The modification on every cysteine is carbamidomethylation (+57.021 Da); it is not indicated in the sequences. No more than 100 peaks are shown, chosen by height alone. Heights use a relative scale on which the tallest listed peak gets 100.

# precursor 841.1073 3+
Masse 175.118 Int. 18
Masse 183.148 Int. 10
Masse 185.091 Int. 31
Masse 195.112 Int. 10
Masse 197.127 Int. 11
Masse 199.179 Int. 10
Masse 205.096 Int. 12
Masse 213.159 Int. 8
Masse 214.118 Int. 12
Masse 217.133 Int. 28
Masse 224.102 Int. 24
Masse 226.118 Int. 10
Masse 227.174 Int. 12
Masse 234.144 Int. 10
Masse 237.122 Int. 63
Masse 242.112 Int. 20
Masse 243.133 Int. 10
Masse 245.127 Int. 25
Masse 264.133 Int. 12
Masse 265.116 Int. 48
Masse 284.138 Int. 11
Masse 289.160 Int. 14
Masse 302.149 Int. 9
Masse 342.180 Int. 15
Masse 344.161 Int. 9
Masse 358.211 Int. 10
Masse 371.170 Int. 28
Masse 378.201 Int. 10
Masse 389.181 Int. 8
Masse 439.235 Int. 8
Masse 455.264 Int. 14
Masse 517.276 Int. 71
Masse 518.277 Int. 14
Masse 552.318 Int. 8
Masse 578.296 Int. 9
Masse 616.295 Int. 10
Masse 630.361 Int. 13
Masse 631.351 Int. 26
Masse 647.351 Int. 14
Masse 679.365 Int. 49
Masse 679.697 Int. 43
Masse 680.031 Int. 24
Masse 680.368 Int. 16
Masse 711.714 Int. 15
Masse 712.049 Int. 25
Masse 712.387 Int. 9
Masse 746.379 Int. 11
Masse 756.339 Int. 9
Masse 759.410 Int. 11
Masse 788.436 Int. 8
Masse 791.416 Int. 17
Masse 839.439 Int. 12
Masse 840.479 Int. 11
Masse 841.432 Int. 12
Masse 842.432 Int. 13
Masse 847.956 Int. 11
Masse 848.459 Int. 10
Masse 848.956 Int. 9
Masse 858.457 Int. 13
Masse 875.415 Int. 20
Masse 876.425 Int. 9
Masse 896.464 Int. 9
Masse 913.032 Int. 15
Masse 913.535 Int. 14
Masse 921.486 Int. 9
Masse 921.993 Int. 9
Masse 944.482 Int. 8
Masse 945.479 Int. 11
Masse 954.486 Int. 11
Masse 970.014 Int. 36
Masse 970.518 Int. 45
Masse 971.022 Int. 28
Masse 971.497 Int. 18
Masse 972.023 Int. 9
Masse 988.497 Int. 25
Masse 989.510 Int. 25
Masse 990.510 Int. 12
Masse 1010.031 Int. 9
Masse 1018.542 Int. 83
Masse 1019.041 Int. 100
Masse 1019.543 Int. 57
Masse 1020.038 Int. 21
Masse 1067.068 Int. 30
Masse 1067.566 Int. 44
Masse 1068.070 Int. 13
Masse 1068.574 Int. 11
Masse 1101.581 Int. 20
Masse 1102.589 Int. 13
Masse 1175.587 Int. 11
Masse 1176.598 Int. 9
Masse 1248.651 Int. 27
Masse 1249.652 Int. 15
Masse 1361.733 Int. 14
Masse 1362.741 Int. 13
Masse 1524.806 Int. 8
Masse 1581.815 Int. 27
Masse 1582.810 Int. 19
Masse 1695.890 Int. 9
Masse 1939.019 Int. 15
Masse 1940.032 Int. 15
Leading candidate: FGPSPPPFLGYLFLLEDRDNVK
Posterior probability: 0.99
Close rivals: none
Molecular formula: C121H177N27O32; Monoisotopic mass: 2520.3053 Da; Precursor mass error: -2.1 ppm; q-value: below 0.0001; Protein: Type-2 restriction enzyme PaeR7I (paeR7IR, A0A0K2GCR1); Protein positions: 135-156; Taxon: Nitrospira moscoviensis; Measured neutral mass: 2520.300 Da; Order not shown by the fragments: F1-G2, R18-K22
Explained peaks: 1019.041 is y17²⁺ isotope, 1018.542 is y17²⁺, 1019.543 is y17²⁺ 2nd isotope, 970.518 is y16²⁺ isotope, 1067.566 is y18²⁺ isotope, 970.014 is y16²⁺, 1067.068 is y18²⁺, 971.022 is y16²⁺ 2nd isotope, 371.170 is b4-H2O, 1248.651 is y10, 1581.815 is y13, 631.351 is y5, 988.497 is y8, 224.102 is internal GPS-H2O, 1020.038 is y17²⁺ 3rd isotope, 1101.581 is y9, 242.112 is internal GPS, 875.415 is y7, 1582.810 is y13 isotope, 791.416 is y13²⁺, 342.180 is internal PPF, 1940.032 is y16 isotope, 1249.652 is y10 isotope, 1939.019 is y16, 1361.733 is y11, 455.264 is internal PPFL, 1068.070 is y18²⁺ 2nd isotope, 1102.589 is y9 isotope, 1362.741 is y11 isotope, 205.096 is b2, 839.439 is y14-NH3²⁺, 284.138 is b3-H2O, 746.379 is y6, 847.956 is y14²⁺, 1068.574 is y18²⁺ 3rd isotope, 848.459 is y14²⁺ isotope, 358.211 is internal PFL, 921.486 is y15²⁺, 1010.031 is y17-NH3²⁺, 876.425 is y7 isotope, 302.149 is b3, 578.296 is internal PFLGY, 921.993 is y15²⁺ isotope, 848.956 is y14²⁺ 2nd isotope, 389.181 is b4, 1524.806 is y12, 439.235 is internal PPPF, 552.318 is internal PPPFL

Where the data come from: Origin (species): Nitrospira moscoviensis. Experimental condition: run type: fraction series; strain: M-1; genome: NZ_CP011801.1; material: cells; medium: NOB mineral salts medium with nitrite; setting: membrane bioreactor, steady state; extract: soluble protein fraction, high pH reversed-phase fractionated; fraction: high pH fraction 8. The enzyme used for digestion was trypsin. Note that the instrument was Q Exactive.